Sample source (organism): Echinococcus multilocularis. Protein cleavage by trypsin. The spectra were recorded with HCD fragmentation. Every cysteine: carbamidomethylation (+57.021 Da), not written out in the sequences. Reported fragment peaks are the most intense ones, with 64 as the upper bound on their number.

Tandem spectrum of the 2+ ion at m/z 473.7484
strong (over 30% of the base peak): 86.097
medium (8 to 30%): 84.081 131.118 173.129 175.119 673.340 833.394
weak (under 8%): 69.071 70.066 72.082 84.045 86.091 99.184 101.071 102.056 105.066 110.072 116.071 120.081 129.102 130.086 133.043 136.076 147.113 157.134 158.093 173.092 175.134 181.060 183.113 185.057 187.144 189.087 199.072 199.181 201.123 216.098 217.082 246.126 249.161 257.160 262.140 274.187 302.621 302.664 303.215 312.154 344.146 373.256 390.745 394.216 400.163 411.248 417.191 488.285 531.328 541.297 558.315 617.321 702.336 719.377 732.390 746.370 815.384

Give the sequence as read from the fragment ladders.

For precursor m/z 473.7484 and charge 2+: neutral mass 945.482 Da.

y series, C-terminal end first, starting from the mass of water plus a proton (19.018):
y1 175.119: +156.101 = R
y2 274.187: +99.068 = V
y3 373.256: +99.069 = V
y4 488.285: +115.029 = D
y5 617.321: +129.036 = E
y6 746.370: +129.049 = E
y7 833.394: +87.024 = S
Mass difference, last y ion to MH+: 113.10 = L/I

Assigned peptide ISEEDVVR, theoretical mass 945.477 Da. The mass differences alone cannot distinguish L from I.

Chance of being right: 90%
Peak identities:
| m/z | ion |
|---|---|
| 86.097 | imm(L/I) |
| 833.394 | y7 |
| 175.119 | y1 |
| 173.129 | a2 |
| 746.370 | y6 |
| 373.256 | y3 |
| 201.123 | b2 |
| 274.187 | y2 |
| 617.321 | y5 |
| 488.285 | y4 |
| 102.056 | imm(E) |
| 72.082 | imm(V) |
| 84.045 | imm(E-H2O) |
| 183.113 | b2-H2O |
| 217.082 | internal-SE |
| 189.087 | internal-SE-CO |
| 344.146 | internal-EDV |
| 158.093 | y1-NH3 |
| 815.384 | y7-H2O |
| 199.072 | internal-SE-H2O |
| 312.154 | b3-H2O |
| 257.160 | y2-NH3 |